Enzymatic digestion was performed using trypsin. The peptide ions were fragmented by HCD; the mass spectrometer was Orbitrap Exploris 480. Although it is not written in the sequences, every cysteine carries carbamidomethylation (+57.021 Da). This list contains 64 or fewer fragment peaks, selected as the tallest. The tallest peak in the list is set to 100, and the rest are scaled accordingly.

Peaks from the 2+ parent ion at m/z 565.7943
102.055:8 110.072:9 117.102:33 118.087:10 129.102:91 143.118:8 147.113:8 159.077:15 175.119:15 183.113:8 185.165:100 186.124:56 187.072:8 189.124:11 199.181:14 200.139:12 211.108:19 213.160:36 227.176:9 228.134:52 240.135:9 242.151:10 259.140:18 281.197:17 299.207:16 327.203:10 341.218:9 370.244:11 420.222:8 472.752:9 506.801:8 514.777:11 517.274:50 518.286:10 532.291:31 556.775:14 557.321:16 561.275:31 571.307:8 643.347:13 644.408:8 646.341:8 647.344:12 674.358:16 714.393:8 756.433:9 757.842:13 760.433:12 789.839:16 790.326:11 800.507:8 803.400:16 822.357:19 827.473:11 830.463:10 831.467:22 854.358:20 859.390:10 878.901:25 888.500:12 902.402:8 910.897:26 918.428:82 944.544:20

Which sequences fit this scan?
{"LVDEINASNR": "99%"}

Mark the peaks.
ion	m/z
immonium E	102.055
y1	175.119
a2	185.165
b2	213.160
y5	561.275
y6	674.358
y7	803.400
y8	918.428
Likely interfering peptide: GKLAIEKEAAV/2 at m/z 564.83, with y1 118.087, b2 186.124, y2 189.124, b3 299.207, b4 370.244, y6 646.341, y8 830.463